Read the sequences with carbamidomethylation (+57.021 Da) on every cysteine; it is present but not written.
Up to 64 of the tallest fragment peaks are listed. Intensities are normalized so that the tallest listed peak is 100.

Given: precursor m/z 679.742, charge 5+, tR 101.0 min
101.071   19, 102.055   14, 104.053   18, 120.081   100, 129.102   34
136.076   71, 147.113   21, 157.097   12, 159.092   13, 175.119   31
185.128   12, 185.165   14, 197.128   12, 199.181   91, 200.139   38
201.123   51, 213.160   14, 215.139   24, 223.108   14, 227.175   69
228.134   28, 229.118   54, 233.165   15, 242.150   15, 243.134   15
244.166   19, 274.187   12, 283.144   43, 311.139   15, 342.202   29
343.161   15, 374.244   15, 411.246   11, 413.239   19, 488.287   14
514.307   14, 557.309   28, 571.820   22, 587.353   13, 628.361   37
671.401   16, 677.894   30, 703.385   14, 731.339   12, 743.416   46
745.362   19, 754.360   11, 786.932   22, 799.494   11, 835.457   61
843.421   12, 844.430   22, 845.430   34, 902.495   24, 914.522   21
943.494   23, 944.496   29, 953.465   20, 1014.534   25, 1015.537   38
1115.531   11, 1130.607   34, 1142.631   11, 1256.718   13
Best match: ILFYNDEQDKEQSNPSMVLDIDKLFHVR at M+1 (0.90)
Mods: none; Molecular formula: C151H233N39O48S; Explained intensity: 59%; Cleavages seen: 15 of 27; Order taken from the database: Y4-N14, L24-F25
Fragment assignments: imm Q (101.071) | imm E (102.055) | imm M (104.053) | imm F (120.081) | imm Y (136.076) | y1 (175.119) | int(VL-CO) (185.165) | a2 (199.181) | int(LD-CO) (201.123) | int(VL) (213.160) | b2 (227.175) | int(LD) (229.118) | y2 (274.187) | int(FY-CO) (283.144) | int(FY) (311.139) | int(LDI) (342.202) | b3 (374.244) | y3 (411.246) | y8^2 (514.307) | y14^3 (557.309) | y9^2 (571.820) | y10^2 (628.361) | y5 (671.401) | y11^2 (677.894) | y12^2 (743.416) | y13^2 (786.932) | y6 (799.494) | y14^2 (835.457) | y7 (914.522) | y9 (1142.631)

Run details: organism=Homo sapiens. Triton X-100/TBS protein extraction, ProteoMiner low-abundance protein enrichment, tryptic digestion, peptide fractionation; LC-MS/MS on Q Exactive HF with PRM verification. The sample: material: bladder tissue; method: LC-MS/MS, Q Exactive HF. Digestion protease: trypsin. The method of fragmentation was HCD.